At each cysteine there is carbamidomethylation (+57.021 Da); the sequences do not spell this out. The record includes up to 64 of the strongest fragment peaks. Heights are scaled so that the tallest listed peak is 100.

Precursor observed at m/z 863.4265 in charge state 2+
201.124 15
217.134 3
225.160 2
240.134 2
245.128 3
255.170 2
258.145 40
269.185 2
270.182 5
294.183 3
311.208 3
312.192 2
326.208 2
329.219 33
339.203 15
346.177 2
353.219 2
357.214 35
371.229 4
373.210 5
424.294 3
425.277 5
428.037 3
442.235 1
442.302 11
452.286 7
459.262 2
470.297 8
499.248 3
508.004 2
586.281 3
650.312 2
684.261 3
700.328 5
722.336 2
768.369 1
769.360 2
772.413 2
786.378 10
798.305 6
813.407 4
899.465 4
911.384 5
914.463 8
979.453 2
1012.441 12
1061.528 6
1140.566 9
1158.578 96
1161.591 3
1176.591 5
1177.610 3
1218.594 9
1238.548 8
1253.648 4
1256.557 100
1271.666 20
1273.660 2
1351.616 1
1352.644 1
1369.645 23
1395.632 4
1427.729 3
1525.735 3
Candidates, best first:
1) SLGVLPFTLNSGS[+79.9663]PEK (confidence 0.95)
Modifications: phosphorylation on S13; Formula: C74H121N18O27P; Intensity explained: 83%; Bond coverage: 9 of 15; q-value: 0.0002; Protein match: Condensin-2 complex subunit D3 (NCAPD3, P42695); Position in protein: 1372-1387; Organism: Homo sapiens; Observed mass: 1724.838 Da
Assigned peaks: 201.124 is b2, 217.134 is int PF-CO, 240.134 is b3-H2O, 245.128 is int PF, 258.145 is b3, 270.182 is int LGV, 329.219 is a4, 339.203 is b4-H2O, 346.177 is int PFT, 357.214 is b4, 373.210 is y3, 442.235 is y4-H3PO4, 442.302 is a5, 452.286 is b5-H2O, 459.262 is int LPFT, 470.297 is b5, 499.248 is y5-H3PO4, 586.281 is y6-H3PO4, 684.261 is y6, 700.328 is y7-H3PO4, 798.305 is y7, 813.407 is y8-H3PO4, 911.384 is y8, 914.463 is y9-H3PO4, 1012.441 is y9, 1061.528 is y10-H3PO4, 1158.578 is y11-H3PO4, 1238.548 is y11-H2O, 1256.557 is y11, 1271.666 is y12-H3PO4, 1369.645 is y12, 1525.735 is y14

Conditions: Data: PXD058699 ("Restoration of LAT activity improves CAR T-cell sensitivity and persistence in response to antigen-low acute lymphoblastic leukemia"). The material is from Homo sapiens. The proteins had been digested by trypsin. Instrument used: Q Exactive HF-X. Fragments with a clear isotope pattern were recalculated as singly charged ions.